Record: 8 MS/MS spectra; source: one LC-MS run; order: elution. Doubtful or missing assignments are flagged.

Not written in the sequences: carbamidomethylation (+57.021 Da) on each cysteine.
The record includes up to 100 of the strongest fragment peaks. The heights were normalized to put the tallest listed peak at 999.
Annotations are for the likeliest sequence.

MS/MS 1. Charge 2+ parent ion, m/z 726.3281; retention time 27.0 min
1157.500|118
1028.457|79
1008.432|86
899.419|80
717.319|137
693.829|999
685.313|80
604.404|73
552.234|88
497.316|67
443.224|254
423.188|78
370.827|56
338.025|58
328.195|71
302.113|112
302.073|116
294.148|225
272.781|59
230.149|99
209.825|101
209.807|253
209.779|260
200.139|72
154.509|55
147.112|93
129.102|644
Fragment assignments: y1-H2O+ at 129.10, y1+ at 147.11, b2+ at 200.14, y2-CH4SO+ at 230.15, y2+ at 294.15, b3+ at 328.20, y3+ at 423.19, b4+ at 443.22, y4+ at 552.23, prec-CH4SO++ at 693.83, prec-NH3++ at 717.32, b8+ at 899.42, y8+ at 1008.43, b9+ at 1028.46, b10+ at 1157.50
Leading candidate: KAQDENNVEEM(+15.99)K picked at isotope +1
Conf.: 99%
Calculated monoisotopic mass: 1449.6406 Da | Protein's organism: Liquorilactobacillus hordei

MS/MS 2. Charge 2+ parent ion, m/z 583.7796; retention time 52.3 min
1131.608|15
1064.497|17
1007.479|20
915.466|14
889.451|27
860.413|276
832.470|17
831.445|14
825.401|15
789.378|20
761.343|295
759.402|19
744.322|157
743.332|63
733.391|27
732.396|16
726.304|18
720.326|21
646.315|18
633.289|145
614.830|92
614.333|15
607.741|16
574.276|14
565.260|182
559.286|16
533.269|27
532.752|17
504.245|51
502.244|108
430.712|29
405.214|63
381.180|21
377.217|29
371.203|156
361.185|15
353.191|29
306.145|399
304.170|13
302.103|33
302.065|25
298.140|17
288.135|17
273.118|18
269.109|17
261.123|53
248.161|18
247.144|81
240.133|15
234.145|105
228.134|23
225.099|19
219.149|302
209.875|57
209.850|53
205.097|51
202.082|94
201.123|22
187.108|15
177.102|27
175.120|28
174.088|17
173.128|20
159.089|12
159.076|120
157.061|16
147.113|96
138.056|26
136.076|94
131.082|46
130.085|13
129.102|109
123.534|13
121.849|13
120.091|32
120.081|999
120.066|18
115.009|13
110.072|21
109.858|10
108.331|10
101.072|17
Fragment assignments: Q immonium at 101.07, H immonium at 110.07, F immonium at 120.08, y1-H2O+ at 129.10, y1-NH3+ at 130.09, a2+ at 131.08, y1+ at 147.11, b2+ at 159.08, GF-CO internal at 177.10, GF internal at 205.10, FV-CO internal at 219.15, HS internal at 225.10, VQ internal at 228.13, y2+ at 234.15, FV internal at 247.14, MH internal at 269.11, b3-H2O+ at 288.14, b3+ at 306.15, y3-H2O+ at 353.19, y3+ at 371.20, a4+ at 377.22, y6++ at 381.18, b4+ at 405.21, y7++ at 430.71, y4+ at 502.24, y8++ at 504.25, y9++ at 532.75, b5+ at 533.27, prec-H2O++ at 574.28, y5+ at 633.29, y6-H2O+ at 743.33, y6-NH3+ at 744.32, y6+ at 761.34, y7+ at 860.41, y8+ at 1007.48, y9+ at 1064.50
Leading candidate: TGFVQMMHSK picked at isotope +1
Conf.: 99%
Calculated monoisotopic mass: 1164.5420 Da | Protein's organism: Liquorilactobacillus hordei

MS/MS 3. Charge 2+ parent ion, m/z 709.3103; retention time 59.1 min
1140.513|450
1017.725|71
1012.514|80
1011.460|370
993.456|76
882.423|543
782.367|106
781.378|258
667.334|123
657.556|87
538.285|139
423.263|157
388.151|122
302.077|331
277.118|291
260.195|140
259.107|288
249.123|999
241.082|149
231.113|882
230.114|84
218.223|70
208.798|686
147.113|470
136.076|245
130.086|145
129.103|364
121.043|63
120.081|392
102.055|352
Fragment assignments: a1+ at 102.06, F immonium at 120.08, y1-H2O+ at 129.10, y1-NH3+ at 130.09, Y immonium at 136.08, y1+ at 147.11, a2+ at 249.12, b2-H2O+ at 259.11, y2+ at 260.20, b2+ at 277.12, b3-H2O+ at 388.15, y3+ at 423.26, y4+ at 538.29, y5+ at 667.33, y6+ at 781.38, y7+ at 882.42, y8-H2O+ at 993.46, y8+ at 1011.46, y9+ at 1140.51
Leading candidate: EFEETNEDYLK picked at isotope +1
Conf.: 99%
Calculated monoisotopic mass: 1415.6093 Da | Protein's organism: Liquorilactobacillus hordei

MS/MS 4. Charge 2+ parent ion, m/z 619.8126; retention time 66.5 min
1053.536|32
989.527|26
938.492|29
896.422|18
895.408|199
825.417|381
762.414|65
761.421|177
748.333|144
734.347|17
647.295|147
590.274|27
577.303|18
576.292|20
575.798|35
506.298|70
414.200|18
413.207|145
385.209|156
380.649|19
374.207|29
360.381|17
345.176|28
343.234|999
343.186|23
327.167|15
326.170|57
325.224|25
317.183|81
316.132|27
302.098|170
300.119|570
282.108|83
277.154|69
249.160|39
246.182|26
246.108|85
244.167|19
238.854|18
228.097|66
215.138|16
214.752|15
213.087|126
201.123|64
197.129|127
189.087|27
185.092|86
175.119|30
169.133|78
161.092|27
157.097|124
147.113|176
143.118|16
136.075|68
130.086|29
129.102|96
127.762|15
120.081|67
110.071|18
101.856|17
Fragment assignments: y1-H2O+ at 129.10, y1-NH3+ at 130.09, Y immonium at 136.08, y1+ at 147.11, a2+ at 157.10, b2+ at 185.09, b3-H2O+ at 282.11, b3+ at 300.12, PAM(+15.99) internal at 316.13, PDL internal at 326.17, a4+ at 385.21, b4+ at 413.21, y10++ at 575.80, y7-CH4SO+ at 761.42, y7+ at 825.42, y8+ at 938.49, y9-CH4SO+ at 989.53, y9+ at 1053.54
Leading candidate: SPDLPAM(+15.99)LSYK picked at isotope +1
Conf.: 99%
Calculated monoisotopic mass: 1236.6060 Da | Protein's organism: Liquorilactobacillus hordei

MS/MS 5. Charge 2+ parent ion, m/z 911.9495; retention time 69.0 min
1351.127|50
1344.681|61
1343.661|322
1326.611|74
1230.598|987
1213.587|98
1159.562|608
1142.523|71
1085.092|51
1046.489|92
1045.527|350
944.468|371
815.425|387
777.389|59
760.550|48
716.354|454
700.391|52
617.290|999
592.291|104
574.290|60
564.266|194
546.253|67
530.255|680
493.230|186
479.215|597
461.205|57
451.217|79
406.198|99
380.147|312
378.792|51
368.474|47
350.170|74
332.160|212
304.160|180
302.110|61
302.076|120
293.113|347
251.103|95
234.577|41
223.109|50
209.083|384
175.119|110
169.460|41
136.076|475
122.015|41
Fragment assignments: Y immonium at 136.08, y1+ at 175.12, SY-CO internal at 223.11, SY internal at 251.10, YE internal at 293.11, y2+ at 304.16, b3-H2O+ at 332.16, b3+ at 350.17, SYE internal at 380.15, YEI internal at 406.20, a4+ at 451.22, b4-H2O+ at 461.21, b4+ at 479.22, SYEI internal at 493.23, y4+ at 530.26, b5-H2O+ at 574.29, b5+ at 592.29, y5+ at 617.29, y6+ at 716.35, b7+ at 777.39, y7+ at 815.43, y8+ at 944.47, y9+ at 1045.53, y10-NH3+ at 1142.52, y10+ at 1159.56, y11-NH3+ at 1213.59, y11+ at 1230.60, y12+ at 1343.66
Leading candidate: VSYEIANTEVVSPEER picked at isotope +1
Conf.: 99%
Calculated monoisotopic mass: 1820.8792 Da

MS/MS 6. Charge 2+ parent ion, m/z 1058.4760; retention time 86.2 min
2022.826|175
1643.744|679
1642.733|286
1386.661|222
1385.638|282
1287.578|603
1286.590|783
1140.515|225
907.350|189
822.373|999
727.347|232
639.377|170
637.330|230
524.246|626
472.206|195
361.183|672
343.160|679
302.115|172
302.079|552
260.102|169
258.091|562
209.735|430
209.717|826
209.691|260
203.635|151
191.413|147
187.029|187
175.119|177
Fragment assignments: y1+ at 175.12, b3+ at 343.16, y3+ at 361.18, b4+ at 472.21, y4+ at 524.25, y5+ at 637.33, y10+ at 1286.59, y11+ at 1385.64, y13+ at 1642.73, y13+ 13C at 1643.74
Leading candidate: INDEPCVFCQDVIYGER picked at isotope +2
Conf.: 95%
Calculated monoisotopic mass: 2112.9245 Da | Protein's organism: Liquorilactobacillus hordei

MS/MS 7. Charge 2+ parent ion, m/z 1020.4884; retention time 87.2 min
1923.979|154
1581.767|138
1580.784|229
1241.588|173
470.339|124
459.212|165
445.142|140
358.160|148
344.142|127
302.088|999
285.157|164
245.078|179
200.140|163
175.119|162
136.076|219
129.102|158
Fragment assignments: y1-H2O+ at 129.10, Y immonium at 136.08, b2+ at 245.08, b3+ at 358.16, b4+ at 459.21, y11+ at 1241.59, y14+ at 1580.78
Leading candidate: EDLTPLEEAQAYNTLM(+15.99)GK picked at isotope +1
Conf.: 60%

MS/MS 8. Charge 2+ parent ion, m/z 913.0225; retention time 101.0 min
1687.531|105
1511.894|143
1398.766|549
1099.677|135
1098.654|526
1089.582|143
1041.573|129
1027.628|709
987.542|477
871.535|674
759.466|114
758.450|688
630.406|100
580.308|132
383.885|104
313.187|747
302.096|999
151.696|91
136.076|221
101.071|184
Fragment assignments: Q immonium at 101.07, b3+ at 313.19, b6-NH3+ at 580.31, y8+ at 758.45, y9+ at 871.54, y11+ at 1027.63, y12+ at 1098.65, y15+ at 1398.77
Leading candidate: LAQLGNEAGVIGAASLALR picked at isotope +1
Conf.: 90%
Calculated monoisotopic mass: 1823.0265 Da | Protein's organism: Liquorilactobacillus hordei

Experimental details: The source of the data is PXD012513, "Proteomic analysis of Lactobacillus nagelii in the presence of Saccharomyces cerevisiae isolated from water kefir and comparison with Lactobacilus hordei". Sample details: organism: Liquorilactobacillus hordei; strain: TMW 1.1822; material: whole culture cells; treatment: none (single culture); time: 10 hour; medium: water kefir medium. Proteolysis was carried out with trypsin. Instrument and fragmentation method: Q Exactive HF, HCD.